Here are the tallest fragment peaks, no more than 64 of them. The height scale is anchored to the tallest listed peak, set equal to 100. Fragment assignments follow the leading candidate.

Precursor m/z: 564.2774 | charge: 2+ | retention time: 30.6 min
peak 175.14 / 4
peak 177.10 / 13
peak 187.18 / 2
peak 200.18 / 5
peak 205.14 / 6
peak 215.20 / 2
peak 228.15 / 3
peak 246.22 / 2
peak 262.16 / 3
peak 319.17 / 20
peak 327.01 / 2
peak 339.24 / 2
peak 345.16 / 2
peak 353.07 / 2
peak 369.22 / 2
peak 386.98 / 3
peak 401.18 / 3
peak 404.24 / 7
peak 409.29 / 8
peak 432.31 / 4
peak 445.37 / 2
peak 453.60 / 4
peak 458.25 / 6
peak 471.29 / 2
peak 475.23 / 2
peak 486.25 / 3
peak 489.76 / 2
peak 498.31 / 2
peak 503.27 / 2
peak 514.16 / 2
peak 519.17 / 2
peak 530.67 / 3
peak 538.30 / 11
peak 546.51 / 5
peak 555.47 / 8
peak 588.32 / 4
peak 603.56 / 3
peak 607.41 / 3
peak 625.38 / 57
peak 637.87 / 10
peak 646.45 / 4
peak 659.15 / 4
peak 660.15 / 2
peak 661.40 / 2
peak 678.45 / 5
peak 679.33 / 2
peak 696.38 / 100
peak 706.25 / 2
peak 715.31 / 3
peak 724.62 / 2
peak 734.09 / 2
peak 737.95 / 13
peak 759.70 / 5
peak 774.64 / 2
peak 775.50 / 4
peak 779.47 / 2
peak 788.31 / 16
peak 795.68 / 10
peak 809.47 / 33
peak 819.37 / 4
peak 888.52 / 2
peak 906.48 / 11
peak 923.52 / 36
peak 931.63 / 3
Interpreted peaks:
y1 +R 175.14
y2 +A 246.22
y3 +Y 409.29
y4 +E 538.30
y5 +S 625.38
y6 +A 696.38
y7 +L 809.47
y8 +N 923.52
b2 +GF 205.14
b3 +N 319.17
b4 +L 432.31
b5 +A 503.27
y2-H2O 228.15
y5-H2O 607.41
y6-H2O 678.45
y8-NH3 906.48
b2-H2O 187.18
b5-NH3 486.25
a2 177.10
a4 404.24
parent-H2O++ 555.47
Match: GFNLASEYAR (prob. 99%)
Bond coverage: 8 of 9 | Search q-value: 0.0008 | Observed mass: 1126.540 Da

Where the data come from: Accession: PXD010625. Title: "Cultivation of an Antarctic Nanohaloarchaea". The sample: run type: fraction series; organism: Candidatus Nanohaloarchaeum antarcticus with Halorubrum lacusprofundi (enrichment co-culture); material: cells (whole cell protein extract); extract: SDS-PAGE gel slice, in-gel trypsin digest; fraction: gel slice 175-315 kDa. The proteins had been digested by trypsin. Mass spectrometer: Orbitrap Fusion Lumos. The fragment scans are low resolution (about ±0.5 m/z).